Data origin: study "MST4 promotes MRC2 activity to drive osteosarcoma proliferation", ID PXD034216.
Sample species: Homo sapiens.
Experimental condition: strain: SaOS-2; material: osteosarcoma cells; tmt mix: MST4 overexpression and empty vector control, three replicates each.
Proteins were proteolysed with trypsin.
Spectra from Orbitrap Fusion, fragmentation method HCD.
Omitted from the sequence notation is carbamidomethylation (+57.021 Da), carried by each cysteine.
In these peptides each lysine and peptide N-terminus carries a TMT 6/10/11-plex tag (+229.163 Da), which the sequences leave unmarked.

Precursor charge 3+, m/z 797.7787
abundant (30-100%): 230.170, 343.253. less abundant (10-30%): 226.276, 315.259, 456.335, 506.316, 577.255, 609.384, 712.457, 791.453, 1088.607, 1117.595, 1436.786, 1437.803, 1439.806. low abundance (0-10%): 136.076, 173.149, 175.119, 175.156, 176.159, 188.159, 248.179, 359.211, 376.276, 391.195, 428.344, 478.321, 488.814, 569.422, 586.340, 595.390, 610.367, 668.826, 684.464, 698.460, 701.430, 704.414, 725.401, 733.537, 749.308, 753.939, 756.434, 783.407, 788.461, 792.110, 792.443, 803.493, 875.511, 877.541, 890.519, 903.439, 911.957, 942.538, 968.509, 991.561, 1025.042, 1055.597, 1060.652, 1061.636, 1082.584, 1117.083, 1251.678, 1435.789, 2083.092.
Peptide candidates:
1) LIIEEDTENENEKK, confident
Precursor error: -0.3 ppm; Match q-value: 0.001; From protein: Nucleosome-remodeling factor subunit BPTF (BPTF, Q12830); Position in protein: 477-490; Taxon: Homo sapiens; Stretches of unproven order: E5-D6, T7-E8, N9-E10, N11-E12
Identified fragments: tag ion 230.170; b_1 343.253; a_1 315.259; b_2 456.335; precursor-NH3+++ iso1 792.443; y_1 376.276; b_3 569.422; y_12++ 968.509; b_4 698.460; y_6++ 610.367; y_8++ 725.401; y_13++ 1025.042; y_11++ 911.957; b_6 942.538; a_2 428.344; y_4++ 488.814; precursor-NH3+++ 792.110; y_2 733.537; y_11-NH3++ 903.439